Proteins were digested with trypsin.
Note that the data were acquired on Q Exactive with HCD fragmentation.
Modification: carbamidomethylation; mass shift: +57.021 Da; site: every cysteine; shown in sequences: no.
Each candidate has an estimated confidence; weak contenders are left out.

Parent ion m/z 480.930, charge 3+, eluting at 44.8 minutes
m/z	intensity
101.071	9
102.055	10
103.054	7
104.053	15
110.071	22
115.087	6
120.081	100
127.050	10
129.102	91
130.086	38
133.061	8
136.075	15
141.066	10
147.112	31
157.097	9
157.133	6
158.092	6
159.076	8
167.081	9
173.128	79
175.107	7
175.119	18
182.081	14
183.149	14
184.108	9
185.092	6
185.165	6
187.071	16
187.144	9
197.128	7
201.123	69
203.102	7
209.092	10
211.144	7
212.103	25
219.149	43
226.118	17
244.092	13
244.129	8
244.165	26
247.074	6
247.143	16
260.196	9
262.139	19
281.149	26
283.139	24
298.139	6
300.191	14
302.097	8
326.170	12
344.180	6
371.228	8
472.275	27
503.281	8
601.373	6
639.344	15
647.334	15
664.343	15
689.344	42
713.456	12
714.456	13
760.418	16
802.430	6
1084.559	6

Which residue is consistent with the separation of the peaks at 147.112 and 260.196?
The difference is 113.084, which corresponds to leucine or isoleucine (L/I), residue mass 113.084.

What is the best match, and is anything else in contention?
IDKPNALGEDQLK
Posterior probability: 0.99

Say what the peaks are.
147.112: y1 +K | 260.196: y2 +L | 503.281: y4 +DQ | 689.344: y6 +GE | 802.430: y7 +L | 1084.559: y10 +PNA | 664.343: y12^2 +DK | 639.344: b6 | 129.102: y1-H2O | 130.086: y1-NH3 | 371.228: y3-NH3 | 201.123: a2 | 283.139: int(PNA) | 302.097: int(GED) | 101.071: imm Q | 102.055: imm E